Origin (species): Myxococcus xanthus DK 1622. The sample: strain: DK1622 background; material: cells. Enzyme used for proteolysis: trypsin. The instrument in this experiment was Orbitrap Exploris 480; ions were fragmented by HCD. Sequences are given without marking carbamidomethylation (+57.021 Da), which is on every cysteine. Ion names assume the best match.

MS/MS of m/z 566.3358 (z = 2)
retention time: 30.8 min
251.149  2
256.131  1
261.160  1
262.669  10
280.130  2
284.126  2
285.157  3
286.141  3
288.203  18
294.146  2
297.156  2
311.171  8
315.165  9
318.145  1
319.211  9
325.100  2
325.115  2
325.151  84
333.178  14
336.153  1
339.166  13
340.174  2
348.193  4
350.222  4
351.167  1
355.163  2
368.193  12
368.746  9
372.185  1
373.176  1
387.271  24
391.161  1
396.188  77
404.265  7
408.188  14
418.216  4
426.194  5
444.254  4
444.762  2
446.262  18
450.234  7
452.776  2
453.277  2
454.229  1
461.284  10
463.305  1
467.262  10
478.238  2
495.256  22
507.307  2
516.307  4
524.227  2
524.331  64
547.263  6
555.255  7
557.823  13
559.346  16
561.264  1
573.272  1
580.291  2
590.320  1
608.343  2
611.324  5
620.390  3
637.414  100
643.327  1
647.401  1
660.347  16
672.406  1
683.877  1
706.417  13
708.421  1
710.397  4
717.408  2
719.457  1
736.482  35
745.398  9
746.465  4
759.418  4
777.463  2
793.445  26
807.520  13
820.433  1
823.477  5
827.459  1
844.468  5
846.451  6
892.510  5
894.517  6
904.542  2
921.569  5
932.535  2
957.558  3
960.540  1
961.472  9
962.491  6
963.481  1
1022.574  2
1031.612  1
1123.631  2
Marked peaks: {"y2": 288.203, "y3": 387.271, "y4": 524.331, "y5": 637.414, "y5++": 319.211, "y6": 736.482, "y6++": 368.746, "y7": 807.520, "y7++": 404.265, "y8": 921.569, "y8++": 461.284, "b3": 325.151, "b4": 396.188, "b5": 495.256, "b6": 608.343, "b7": 745.398, "b8": 844.468, "b9": 957.558, "y4-NH3": 507.307, "y5-NH3": 620.390, "y6-NH3": 719.457, "y8-NH3": 904.542, "y8-NH3++": 452.776, "a3": 297.156, "a4": 368.193, "a5": 467.262, "a7": 717.408, "precursor-NH3++": 557.823, "int LH": 251.149, "int VNA": 285.157, "int VLH": 350.222, "int LHVL": 463.305, "y8-NH3++ 13C": 453.277}
Putative peptide: [-17.0265]-QVNAVLHVLR
Confidence: firm, 99%
Alternative assignments: none
Modifications: cyclisation to pyroglutamate on the N-terminus; Error: +0.9 ppm; Matched intensity: 64%; Bonds covered: 8 of 9; Species: Myxococcus xanthus; Precursor neutral mass: 1130.657 Da
Likely co-fragmented peptide: VAYTAATQALVDALHR, 3+, precursor 567.31. Ions: y5 611.324, y6 710.397, y7 823.477, y8 894.517, y9 1022.574